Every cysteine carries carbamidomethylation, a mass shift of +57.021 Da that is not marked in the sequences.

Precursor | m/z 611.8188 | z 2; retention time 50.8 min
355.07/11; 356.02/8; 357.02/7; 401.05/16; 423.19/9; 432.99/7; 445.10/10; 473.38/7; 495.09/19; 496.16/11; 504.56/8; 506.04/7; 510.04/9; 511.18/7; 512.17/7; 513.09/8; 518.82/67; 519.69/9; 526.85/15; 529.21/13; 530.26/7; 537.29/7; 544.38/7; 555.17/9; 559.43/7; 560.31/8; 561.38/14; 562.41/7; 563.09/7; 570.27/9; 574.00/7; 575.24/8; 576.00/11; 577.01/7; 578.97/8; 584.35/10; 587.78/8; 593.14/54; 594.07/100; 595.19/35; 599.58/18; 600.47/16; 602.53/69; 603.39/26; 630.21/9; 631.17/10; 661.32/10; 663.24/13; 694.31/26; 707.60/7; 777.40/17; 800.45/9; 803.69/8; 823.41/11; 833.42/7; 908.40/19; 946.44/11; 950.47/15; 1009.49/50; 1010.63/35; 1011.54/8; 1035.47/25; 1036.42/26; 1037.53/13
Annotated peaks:
- y3, 423.19
- y5, 593.14
- y6, 694.31
- y8, 908.40
- y9, 1036.42
- y9++, 518.82
- b5, 529.21
- b6, 630.21
- b8, 800.45
- y5-H2O, 575.24
- parent-H2O++, 602.53
- y9 isotope, 1037.53
Candidate peptides:
1. SVQDVTGLEFK: 99%
Modifications: none | Monoisotopic mass: 1221.6241 Da | Bond coverage: 5 of 10 | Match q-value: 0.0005 | Stretches of unproven order: S1-V2, D4-V5, G7-L8, E9-K11

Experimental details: Peptides were produced with trypsin as the protease. The method of fragmentation was CID. Fragment m/z values are accurate only to about 0.5.